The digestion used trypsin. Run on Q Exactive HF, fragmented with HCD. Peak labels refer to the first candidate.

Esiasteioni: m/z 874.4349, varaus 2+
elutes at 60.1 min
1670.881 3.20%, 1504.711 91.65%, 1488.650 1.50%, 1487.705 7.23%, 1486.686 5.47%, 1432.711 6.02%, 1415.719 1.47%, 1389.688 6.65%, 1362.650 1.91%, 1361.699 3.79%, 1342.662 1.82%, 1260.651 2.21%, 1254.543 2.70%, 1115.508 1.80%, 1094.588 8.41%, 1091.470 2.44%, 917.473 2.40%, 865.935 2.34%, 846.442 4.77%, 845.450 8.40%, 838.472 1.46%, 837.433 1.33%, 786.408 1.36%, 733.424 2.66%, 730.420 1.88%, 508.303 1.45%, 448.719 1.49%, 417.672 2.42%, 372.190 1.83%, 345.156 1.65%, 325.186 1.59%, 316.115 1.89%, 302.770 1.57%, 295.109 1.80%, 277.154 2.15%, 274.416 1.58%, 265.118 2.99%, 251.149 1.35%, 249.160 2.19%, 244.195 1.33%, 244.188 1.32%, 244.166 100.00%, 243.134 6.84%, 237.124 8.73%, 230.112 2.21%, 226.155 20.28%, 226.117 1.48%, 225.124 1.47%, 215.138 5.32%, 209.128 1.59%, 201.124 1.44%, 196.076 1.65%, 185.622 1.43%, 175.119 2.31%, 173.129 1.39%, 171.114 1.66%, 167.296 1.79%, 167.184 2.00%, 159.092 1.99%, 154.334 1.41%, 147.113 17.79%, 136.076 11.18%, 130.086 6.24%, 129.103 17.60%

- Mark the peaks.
  244.166 = y2+ | 1504.711 = b12+ | 226.155 = y2-H2O+ | 147.113 = y1+ | 129.103 = y1-H2O+ | 845.450 = b7+ | 243.134 = b2+ | 1389.688 = b11+ | 130.086 = y1-NH3+ | 1486.686 = b12-H2O+ | 215.138 = a2+ | 865.935 = p-NH3++ | 1260.651 = b10+ | 230.112 = int(TQ) | 159.092 = W immonium | 730.420 = b6+ | 372.190 = b3-H2O+ | 225.124 = b2-H2O+

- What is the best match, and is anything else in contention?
  ELFALRDWTQEDPK
Conf.: 0.99

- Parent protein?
  Succinate--CoA ligase [ADP-forming] subunit beta, mitochondrial (ScsbetaA, Q95U38), residues 273 to 286.

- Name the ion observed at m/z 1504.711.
  For m/z 1504.711, the assignment is b12+: the first 12 residues (ELFALRDWTQED), charge 1+.

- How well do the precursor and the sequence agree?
  That is an error of -1.4 ppm, since the calculated m/z is 874.4361.